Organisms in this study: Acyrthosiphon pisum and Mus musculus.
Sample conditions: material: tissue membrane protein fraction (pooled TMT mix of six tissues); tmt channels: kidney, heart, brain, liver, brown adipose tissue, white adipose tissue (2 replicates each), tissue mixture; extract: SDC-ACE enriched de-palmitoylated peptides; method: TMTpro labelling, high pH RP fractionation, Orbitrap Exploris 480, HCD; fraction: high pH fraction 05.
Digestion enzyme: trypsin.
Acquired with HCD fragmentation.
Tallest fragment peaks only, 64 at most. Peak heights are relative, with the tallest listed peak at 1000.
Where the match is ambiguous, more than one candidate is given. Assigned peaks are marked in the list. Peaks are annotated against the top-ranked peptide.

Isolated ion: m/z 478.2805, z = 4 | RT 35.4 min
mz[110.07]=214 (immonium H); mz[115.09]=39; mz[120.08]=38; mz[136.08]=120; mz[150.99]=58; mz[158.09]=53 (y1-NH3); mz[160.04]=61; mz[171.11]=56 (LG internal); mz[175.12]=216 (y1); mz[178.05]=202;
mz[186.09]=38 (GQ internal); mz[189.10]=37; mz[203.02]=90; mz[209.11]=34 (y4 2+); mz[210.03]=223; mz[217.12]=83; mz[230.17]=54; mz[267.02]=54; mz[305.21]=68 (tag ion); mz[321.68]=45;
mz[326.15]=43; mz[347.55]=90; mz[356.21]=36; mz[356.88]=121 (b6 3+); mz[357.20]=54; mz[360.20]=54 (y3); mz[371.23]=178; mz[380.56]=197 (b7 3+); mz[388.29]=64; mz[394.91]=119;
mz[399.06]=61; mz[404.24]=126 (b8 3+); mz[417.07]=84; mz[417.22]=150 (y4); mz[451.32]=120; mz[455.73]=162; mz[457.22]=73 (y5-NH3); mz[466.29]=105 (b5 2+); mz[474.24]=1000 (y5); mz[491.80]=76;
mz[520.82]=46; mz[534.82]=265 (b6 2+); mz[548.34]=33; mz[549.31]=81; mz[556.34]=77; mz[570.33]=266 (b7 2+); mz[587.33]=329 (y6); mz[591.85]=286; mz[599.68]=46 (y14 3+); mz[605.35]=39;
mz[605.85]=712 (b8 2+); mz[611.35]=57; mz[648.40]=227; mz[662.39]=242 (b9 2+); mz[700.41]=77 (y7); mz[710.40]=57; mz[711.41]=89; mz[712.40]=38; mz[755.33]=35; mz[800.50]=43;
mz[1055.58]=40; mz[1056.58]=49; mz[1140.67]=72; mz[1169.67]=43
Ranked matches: {"IDNK(tmtpro)RHAALLGGGQR": "almost certain"}
Precursor error: -0.1 ppm
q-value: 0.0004
From protein: Propionyl-CoA carboxylase beta chain, mitochondrial (Pccb, Q99MN9)
Protein positions: 41-55
Precursor neutral mass: 1909.093 Da